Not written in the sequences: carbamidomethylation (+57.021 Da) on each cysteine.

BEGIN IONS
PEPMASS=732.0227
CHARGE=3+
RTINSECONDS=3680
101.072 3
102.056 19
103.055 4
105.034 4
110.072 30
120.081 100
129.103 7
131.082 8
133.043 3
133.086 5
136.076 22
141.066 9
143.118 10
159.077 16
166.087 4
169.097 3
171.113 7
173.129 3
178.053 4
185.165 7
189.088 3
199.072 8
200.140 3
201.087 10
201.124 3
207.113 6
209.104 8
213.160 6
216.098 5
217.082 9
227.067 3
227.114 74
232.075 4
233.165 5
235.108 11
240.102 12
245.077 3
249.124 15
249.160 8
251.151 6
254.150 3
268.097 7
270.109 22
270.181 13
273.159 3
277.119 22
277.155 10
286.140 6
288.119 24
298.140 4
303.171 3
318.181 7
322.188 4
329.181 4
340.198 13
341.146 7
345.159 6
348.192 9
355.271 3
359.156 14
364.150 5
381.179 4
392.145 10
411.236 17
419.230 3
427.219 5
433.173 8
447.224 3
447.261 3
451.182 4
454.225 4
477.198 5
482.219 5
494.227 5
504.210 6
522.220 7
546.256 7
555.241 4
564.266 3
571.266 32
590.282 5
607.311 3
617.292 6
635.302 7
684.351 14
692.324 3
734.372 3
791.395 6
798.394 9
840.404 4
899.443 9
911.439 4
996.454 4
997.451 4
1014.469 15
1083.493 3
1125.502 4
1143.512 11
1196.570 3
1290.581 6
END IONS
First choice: ASEAYLVGLFEDTNLCAIHA (0.99)
Mods: only the fixed ones | Calculated monoisotopic mass: 2193.0412 Da | Mass error: +2.3 ppm | Intensity explained: 84% | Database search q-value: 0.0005 | Neutral mass: 2193.046 Da | Termini: one end was not made by the enzyme | Residues whose order the peaks leave open: A1-S2, H19-A20
Interpreted peaks: imm. E (102.056); imm. H (110.072); imm. F (120.081); a2 (131.082); imm. C(cam) (133.043); imm. Y (136.076); b2-18 (141.066); int GL-28 (143.118); b2 (159.077); int GL (171.113); int LV-28 (185.165); int SE-28 (189.088); int SE-18 (199.072); int EA (201.087); int AY-28 (207.113); y2-18 (209.104); int LV (213.160); int TN (216.098); int SE (217.082); int ED-18 (227.067); y2 (227.114); int CA (232.075); int AY (235.108); int ED (245.077); int FE-28 (249.124); int YL-28 (249.160); int IH (251.151); b3-18 (270.109); int LVG (270.181); int FE (277.119); int YL (277.155); y5(2+) (286.140); b3 (288.119); int GLF (318.181); y3-18 (322.188); int TNL (329.181); y3 (340.198); b4-18 (341.146); int LCA (345.159); int AYL (348.192); b4 (359.156); int EAY (364.150); int FED (392.145); y4 (411.236); int GLFE (447.224); int AYLV (447.261); int SEAY (451.182); int CAIH (482.219); a5 (494.227); b5-18 (504.210); b5 (522.220); y5 (571.266); a6 (607.311); b6-18 (617.292); b6 (635.302); y6 (684.351); b7 (734.372); b8 (791.395); y7 (798.394); y8 (899.443); y9-18 (996.454); y9-17 (997.451); y9 (1014.469); y10-18 (1125.502); y10 (1143.512); y11 (1290.581)

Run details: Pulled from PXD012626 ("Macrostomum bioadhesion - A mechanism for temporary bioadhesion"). In terms of species, the sample is from Macrostomum lignano. Experimental condition: strain: DV1; material: tail tissue; extract: deglycosylated. The proteins had been digested by Lys-N. For these measurements the instrument was Q Exactive and fragmentation was done by HCD.